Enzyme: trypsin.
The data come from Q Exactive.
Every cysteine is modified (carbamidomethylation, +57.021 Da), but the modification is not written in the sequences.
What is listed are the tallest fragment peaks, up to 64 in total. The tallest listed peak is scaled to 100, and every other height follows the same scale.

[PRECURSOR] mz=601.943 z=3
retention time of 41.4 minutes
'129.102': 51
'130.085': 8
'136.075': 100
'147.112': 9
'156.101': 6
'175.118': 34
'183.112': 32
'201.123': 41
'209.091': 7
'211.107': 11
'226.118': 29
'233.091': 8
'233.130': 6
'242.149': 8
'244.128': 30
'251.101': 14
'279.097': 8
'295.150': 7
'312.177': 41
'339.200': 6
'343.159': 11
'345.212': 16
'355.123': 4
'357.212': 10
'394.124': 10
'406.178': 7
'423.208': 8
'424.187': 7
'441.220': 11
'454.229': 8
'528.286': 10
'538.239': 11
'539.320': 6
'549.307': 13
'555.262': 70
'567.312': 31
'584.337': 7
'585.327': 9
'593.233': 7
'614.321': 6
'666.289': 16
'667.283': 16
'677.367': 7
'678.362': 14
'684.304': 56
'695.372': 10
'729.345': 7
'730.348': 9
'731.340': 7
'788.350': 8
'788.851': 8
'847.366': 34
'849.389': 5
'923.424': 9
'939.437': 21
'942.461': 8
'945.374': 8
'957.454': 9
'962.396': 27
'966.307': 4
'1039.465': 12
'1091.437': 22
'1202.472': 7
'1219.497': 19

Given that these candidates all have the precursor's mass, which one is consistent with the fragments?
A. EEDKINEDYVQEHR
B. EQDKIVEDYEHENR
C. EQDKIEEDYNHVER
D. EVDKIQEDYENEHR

D, sequence EVDKIQEDYENEHR. The counts of b and y ions that match are 5 for A, 9 for B, 2 for C and 13 for D.

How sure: very strong, 99%
Matched peaks: 136.08 -> Imm-Y, 175.12 -> y1, 201.12 -> a2, 211.11 -> b2-H2O, 242.15 -> int(IQ), 244.13 -> int(DK), 251.10 -> int(DY-CO), 279.10 -> int(DY), 295.15 -> y2-NH3, 312.18 -> y2, 357.21 -> int(DKI), 423.21 -> y3-H2O, 424.19 -> y6²⁺, 441.22 -> y3, 454.23 -> b4-H2O, 538.24 -> y4-NH3, 555.26 -> y4, 567.31 -> b5-H2O, 585.33 -> b5, 666.29 -> y5-H2O, 667.28 -> y5-NH3, 684.30 -> y5, 695.37 -> b6-H2O, 788.35 -> y12²⁺, 788.85 -> y12²⁺ M+1, 847.37 -> y6, 939.44 -> b8-H2O, 945.37 -> y7-NH3, 957.45 -> b8, 962.40 -> y7, 1091.44 -> y8, 1202.47 -> y9-NH3, 1219.50 -> y9